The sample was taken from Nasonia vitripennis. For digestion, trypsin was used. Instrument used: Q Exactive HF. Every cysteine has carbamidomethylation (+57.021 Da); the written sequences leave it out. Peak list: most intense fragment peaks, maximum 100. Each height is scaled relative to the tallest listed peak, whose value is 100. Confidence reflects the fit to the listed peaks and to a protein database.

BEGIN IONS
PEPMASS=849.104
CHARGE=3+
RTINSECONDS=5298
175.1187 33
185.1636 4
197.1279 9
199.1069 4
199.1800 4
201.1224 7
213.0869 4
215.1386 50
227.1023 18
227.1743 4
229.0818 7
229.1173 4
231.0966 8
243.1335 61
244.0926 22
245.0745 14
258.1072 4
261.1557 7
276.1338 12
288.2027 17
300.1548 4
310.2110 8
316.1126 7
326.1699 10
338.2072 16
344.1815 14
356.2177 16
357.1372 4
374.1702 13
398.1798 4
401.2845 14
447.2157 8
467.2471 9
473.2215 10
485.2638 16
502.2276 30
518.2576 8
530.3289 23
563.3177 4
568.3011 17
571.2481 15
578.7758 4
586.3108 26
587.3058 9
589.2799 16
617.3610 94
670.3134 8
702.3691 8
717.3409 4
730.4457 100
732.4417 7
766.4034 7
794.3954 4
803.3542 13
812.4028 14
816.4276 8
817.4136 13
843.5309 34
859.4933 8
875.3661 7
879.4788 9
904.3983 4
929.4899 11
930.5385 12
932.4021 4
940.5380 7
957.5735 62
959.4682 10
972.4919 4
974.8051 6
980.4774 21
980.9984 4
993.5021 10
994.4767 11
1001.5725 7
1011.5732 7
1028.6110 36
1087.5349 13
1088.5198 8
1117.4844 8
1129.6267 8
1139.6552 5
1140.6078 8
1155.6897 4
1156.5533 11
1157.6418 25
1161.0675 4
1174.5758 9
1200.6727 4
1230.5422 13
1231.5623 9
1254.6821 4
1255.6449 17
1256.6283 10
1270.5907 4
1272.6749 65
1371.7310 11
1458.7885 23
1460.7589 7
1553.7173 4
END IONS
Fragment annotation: y1 at 175.1187 | TP internal at 199.1069 | II-CO internal at 199.1800 | LS internal at 201.1224 | ET-H2O internal at 213.0869 | a2 at 215.1386 | PE internal at 227.1023 | II internal at 227.1743 | ET internal at 231.0966 | b2 at 243.1335 | DE internal at 245.0745 | FQ internal at 276.1338 | y2 at 288.2027 | DEA internal at 316.1126 | IET-H2O internal at 326.1699 | b3-H2O at 338.2072 | IET internal at 344.1815 | b3 at 356.2177 | PEF internal at 374.1702 | y3 at 401.2845 | b4-H2O at 467.2471 | b4 at 485.2638 | PEFQ internal at 502.2276 | y4 at 530.3289 | b5-H2O at 568.3011 | b5 at 586.3108 | y5 at 617.3610 | y6 at 730.4457 | b7-H2O at 794.3954 | b7 at 812.4028 | y7 at 843.5309 | y8-NH3 at 940.5380 | y8 at 957.5735 | b8 at 959.4682 | y9-NH3 at 1011.5732 | y9 at 1028.6110 | b9 at 1087.5349 | y10-H2O at 1139.6552 | b10-H2O at 1156.5533 | y10 at 1157.6418 | b10 at 1174.5758 | y11-H2O at 1254.6821 | y11 at 1272.6749 | y12 at 1371.7310 | y13 at 1458.7885
Sequence: EIIETPEFQSVDEANLLSEIIR
P(correct): 99%
Mods: none | Molecular formula: C112H181N27O40 | Matched intensity: 69% | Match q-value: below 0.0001 | Protein match: Uncharacterized protein (A0A7M7IPT6) | Position in protein: 317-338 | Measured neutral mass: 2544.290 Da | Residues the ladder does not order: E1-I2, P6-E7